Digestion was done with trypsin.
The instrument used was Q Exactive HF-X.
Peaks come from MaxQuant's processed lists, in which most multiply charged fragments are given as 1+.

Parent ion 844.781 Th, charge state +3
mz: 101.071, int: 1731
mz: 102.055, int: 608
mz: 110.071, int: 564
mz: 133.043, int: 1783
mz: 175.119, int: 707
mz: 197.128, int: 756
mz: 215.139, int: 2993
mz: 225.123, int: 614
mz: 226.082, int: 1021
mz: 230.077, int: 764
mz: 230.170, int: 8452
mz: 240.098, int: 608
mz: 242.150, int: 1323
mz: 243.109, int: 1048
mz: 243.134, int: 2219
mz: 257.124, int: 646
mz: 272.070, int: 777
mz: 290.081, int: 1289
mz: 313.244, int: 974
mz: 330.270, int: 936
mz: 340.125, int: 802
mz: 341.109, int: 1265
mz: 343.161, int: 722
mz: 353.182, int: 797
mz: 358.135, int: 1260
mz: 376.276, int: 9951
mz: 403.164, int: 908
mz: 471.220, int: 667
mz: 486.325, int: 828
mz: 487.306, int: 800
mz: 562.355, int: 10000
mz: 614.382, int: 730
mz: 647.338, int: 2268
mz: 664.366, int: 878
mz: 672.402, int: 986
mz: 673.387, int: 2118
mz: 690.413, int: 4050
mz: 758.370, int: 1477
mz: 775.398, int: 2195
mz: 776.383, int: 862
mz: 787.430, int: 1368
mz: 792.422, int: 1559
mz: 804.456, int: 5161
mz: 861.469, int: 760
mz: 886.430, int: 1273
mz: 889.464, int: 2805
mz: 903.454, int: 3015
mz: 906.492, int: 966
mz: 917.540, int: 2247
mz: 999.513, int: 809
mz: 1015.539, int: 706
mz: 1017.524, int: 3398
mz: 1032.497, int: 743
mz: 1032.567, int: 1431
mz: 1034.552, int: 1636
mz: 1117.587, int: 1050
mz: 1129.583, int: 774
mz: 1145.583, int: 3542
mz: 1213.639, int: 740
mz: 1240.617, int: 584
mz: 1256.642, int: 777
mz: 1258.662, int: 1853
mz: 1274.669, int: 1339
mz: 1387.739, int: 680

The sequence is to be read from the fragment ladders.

A neutral mass of 2531.321 Da follows from the precursor at m/z 844.781 with charge 3+.

The y-ion series, read from the C-terminus, with a start of 19.018 (water plus a proton):
y1 376.276: +357.258 = K(+229.16)
y2 562.355: +186.079 = W
y3 690.413: +128.058 = Q
y4 804.456: +114.043 = N
y5 917.540: +113.084 = L/I
y6 1032.567: +115.027 = D
y8 1274.669: +242.102 = maybe N + Q; order not shown
What remains between the final y ion and the whole peptide (MH+)? 1257.66 = unidentified residues

Start at 1.007 (a proton) and follow the b series from the N-terminus:
b2 243.134: +242.127 = maybe E + L/I; order not shown
b3 403.164: +160.030 = C(+57.02)
b5 889.464: +486.300 = maybe E + K(+229.16); order not shown
b6 1017.524: +128.060 = Q
b7 1145.583: +128.059 = Q
b8 1258.662: +113.079 = L/I

Partial sequence: [242.127]C(cam)[486.300]QQL[242.102]DLNQWK(tmt). I and L are not distinguished.

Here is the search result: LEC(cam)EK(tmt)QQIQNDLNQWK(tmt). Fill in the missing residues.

The gap of 242.127 is LE, calculated 242.127.
The gap of 486.300 is EK(tmt), calculated 486.300.
The gap of 242.102 is QN, calculated 242.102.
Whole peptide: calculated 2531.321 Da, measured 2531.321.

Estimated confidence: high
Ions assigned:
m/z 101.071: imm(Q)
m/z 102.055: imm(E)
m/z 133.043: imm(C(cam))
m/z 215.139: a2
m/z 225.123: b2-H2O
m/z 230.077: internal-ND
m/z 230.170: whole tag
m/z 242.150: internal-QI
m/z 243.109: internal-QN
m/z 243.134: b2
m/z 257.124: internal-QQ
m/z 272.070: internal-EC(cam)-H2O
m/z 290.081: internal-EC(cam)
m/z 343.161: internal-NDL
m/z 358.135: internal-QND
m/z 376.276: y1
m/z 403.164: b3
m/z 471.220: internal-IQND
m/z 486.325: internal-K(tmt)Q
m/z 487.306: internal-EK(tmt)
m/z 562.355: y2
m/z 614.382: internal-K(tmt)QQ
m/z 647.338: internal-C(cam)EK(tmt)
m/z 672.402: y3-H2O
m/z 673.387: y3-NH3
m/z 690.413: y3
m/z 775.398: internal-C(cam)EK(tmt)Q
m/z 776.383: internal-EC(cam)EK(tmt)
m/z 787.430: y4-NH3
m/z 804.456: y4
m/z 861.469: a5
m/z 889.464: b5
m/z 917.540: y5
m/z 999.513: b6-H2O
m/z 1015.539: y6-NH3
m/z 1017.524: b6
m/z 1032.567: y6
m/z 1117.587: a7
m/z 1129.583: y7-NH3
m/z 1145.583: b7
m/z 1258.662: b8
m/z 1274.669: y8